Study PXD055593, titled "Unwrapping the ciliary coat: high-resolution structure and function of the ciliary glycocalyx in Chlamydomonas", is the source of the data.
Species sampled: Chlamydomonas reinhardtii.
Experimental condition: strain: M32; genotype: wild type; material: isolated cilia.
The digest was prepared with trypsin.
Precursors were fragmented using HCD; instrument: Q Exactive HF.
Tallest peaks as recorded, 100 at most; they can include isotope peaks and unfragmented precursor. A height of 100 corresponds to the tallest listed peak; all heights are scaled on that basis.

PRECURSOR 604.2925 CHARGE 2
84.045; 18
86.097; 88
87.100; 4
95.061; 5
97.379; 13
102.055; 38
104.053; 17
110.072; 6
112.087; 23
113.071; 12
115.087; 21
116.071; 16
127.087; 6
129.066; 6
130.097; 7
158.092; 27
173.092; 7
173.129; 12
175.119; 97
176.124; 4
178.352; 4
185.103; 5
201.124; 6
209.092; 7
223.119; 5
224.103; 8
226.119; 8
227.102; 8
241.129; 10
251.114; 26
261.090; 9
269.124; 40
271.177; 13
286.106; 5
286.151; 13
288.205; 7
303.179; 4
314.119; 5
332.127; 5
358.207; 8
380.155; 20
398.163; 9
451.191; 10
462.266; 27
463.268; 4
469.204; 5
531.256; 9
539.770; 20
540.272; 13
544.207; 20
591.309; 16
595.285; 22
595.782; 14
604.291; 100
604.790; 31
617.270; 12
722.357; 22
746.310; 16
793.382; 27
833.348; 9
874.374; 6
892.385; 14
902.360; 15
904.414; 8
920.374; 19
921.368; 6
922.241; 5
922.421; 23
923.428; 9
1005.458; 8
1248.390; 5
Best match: EREAMESSIR
P(correct): 99%
Precursor mass error: +3.4 ppm
Matched intensity: 77%
Backbone bonds with an ion: 9 of 9
Source protein: Tektin (CHLREDRAFT_24358, A8J8F6)
Measured neutral mass: 1206.570 Da
Order taken from the database: none
Peaks accounted for:
  175.119 y1
  288.205 y2
  462.266 y4
  591.309 y5
  722.357 y6
  793.382 y7
  922.421 y8
  539.770 y9++
  286.151 b2
  617.270 b5
  746.310 b6
  833.348 b7
  920.374 b8
  158.092 y1-NH3
  271.177 y2-NH3
  358.207 y3-NH3
  904.414 y8-H2O
  531.256 y9-NH3++
  269.124 b2-NH3
  398.163 b3-NH3
  469.204 b4-NH3
  902.360 b8-H2O
  102.055 a1
  892.385 a8
  595.285 parent-H2O++
  604.291 parent++
  173.129 int. SI-CO
  201.124 int. SI
  261.090 int. ME
  314.119 int. EAM-H2O
  332.127 int. EAM
  84.045 imm(E-H2O)
  86.097 imm(L/I)
  104.053 imm(M)
  112.087 imm(R-NH3)
  87.100 imm(L/I) iso1
  176.124 y1 iso1
  463.268 y4 iso1
  540.272 y9++ iso1
  595.782 parent-H2O++ iso1
  604.790 parent++ iso1
  923.428 y8 iso1